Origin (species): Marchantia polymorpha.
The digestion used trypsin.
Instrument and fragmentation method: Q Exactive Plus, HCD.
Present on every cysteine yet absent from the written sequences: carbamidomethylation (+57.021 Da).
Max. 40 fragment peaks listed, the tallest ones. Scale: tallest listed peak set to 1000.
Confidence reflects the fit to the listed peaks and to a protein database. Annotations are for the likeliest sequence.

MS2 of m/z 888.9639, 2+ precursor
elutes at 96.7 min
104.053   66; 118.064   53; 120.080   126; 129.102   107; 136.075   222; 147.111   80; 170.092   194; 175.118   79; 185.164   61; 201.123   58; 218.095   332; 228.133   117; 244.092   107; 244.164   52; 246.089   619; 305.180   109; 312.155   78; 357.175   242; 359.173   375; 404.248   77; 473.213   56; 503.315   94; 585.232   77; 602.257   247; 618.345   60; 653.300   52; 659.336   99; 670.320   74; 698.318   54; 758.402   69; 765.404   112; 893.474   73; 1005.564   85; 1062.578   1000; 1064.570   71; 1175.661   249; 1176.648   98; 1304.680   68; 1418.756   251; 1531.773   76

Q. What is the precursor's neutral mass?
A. It comes to 1775.913 Da, via (m/z − 1.00728) × 2.

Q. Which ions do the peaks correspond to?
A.
- imm(M), 104.053
- imm(F), 120.080
- y1-H2O+, 129.102
- y1+, 147.111
- int. TV, 201.123
- a2+, 218.095
- int. IN, 228.133
- int. NE, 244.092
- b2+, 246.089
- y3+, 305.180
- int. INE, 357.175
- b3+, 359.173
- y4+, 404.248
- b4+, 473.213
- y5+, 503.315
- b5-NH3+, 585.232
- b5+, 602.257
- y6+, 618.345
- int. PTVFDV, 659.336
- b6-NH3+, 698.318
- y7+, 765.404
- y10+, 1062.578
- y11+, 1175.661
- y13+, 1418.756

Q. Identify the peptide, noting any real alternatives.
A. NMINELPTVFDVVTGK
Confidence: 99%
Close rivals: none found

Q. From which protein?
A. PHD-type domain-containing protein (Mp_1g01670, A0AAF6AKG2), residues 124 to 139 (other genes whose proteins hold it: 1).